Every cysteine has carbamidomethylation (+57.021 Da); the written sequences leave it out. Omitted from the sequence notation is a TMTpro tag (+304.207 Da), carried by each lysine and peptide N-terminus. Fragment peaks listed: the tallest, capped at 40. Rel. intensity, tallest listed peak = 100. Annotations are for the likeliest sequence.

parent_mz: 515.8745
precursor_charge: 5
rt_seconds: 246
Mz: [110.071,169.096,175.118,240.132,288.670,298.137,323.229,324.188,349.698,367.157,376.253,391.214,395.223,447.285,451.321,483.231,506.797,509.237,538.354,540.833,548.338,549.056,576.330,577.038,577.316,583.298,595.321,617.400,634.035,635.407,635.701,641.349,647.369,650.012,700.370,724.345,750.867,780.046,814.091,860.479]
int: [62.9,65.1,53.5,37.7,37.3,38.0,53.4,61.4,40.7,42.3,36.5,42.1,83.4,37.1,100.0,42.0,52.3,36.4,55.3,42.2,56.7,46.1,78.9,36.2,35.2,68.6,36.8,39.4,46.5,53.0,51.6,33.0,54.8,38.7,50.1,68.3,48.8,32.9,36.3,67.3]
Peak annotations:
y1 +K	451.321
y2 +S	538.354
y3 +P	635.407
y9++	595.321
b1 +A	376.253
b2 +A	447.285
b3 +E	576.330
b4 +A	647.369
b7 +AAA	860.479
y3-H2O	617.400
a3	548.338
internal AAP	240.132
Putative IDs:
1. AAEAAAAPAESAAPAAGEEPSK (prob. 0.90)
Calculated monoisotopic mass: 2574.3423 Da | Error: -2.4 ppm | Bonds covered: 9 of 21 | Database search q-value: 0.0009 | Source protein: Brain acid soluble protein 1 (BASP1, P80723) | Protein positions: 122-143 | Organism: Homo sapiens | Measured neutral mass: 2574.336 Da | Order not shown by the fragments: P8-A13, P14-E19

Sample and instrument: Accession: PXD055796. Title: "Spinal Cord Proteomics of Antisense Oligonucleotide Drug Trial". Source organism: Homo sapiens. Recorded for this sample: run type: fraction series; material: spinal cord tissue; extract: high-pH reversed-phase peptide fraction; fraction: 43. Digestion: trypsin. These are HCD spectra acquired on Orbitrap Astral.